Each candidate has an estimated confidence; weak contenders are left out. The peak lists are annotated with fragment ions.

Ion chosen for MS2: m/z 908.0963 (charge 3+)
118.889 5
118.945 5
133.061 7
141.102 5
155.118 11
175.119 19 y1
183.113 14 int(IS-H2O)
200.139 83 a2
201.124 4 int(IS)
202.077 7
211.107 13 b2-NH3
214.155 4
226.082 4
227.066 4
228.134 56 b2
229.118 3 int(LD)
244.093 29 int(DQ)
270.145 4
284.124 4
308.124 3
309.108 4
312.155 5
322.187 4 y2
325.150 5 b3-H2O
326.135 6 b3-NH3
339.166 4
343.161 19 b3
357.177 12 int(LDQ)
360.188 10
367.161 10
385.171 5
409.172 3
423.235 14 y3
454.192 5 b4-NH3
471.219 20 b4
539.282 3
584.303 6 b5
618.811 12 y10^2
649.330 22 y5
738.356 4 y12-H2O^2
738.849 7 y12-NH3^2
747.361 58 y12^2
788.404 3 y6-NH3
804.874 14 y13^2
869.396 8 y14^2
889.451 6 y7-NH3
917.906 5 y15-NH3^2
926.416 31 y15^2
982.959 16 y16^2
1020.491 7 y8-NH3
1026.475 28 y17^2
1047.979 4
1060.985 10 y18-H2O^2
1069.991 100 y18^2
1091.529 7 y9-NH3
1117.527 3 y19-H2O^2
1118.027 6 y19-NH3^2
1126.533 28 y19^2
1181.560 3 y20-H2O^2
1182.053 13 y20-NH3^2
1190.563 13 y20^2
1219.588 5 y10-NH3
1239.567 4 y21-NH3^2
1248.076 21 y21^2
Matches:
- NLDQISSINEDQEQAMTRPETFR, almost certain
Modifications: none; Molecular formula: C112H180N34O43S; Precursor error: +0.2 ppm; Explained intensity: 87%; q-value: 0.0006; Protein: RagB/SusD family nutrient uptake outer membrane protein (EU348_04205, A0A411DJG9); Residues: 25-47; Neutral mass: 2721.267 Da; Residues the ladder does not order: N1-L2, Q12-E13, Q14-R18, P19-E20

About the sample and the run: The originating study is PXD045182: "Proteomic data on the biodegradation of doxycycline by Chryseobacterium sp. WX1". Sampled organism(s): Chryseobacterium sp. P567. Conditions of this sample: strain: WX1; material: cells; time: 24 h; medium: doxycycline degradation medium. The proteins had been digested by trypsin. Instrument and fragmentation method: Orbitrap Exploris 480, HCD.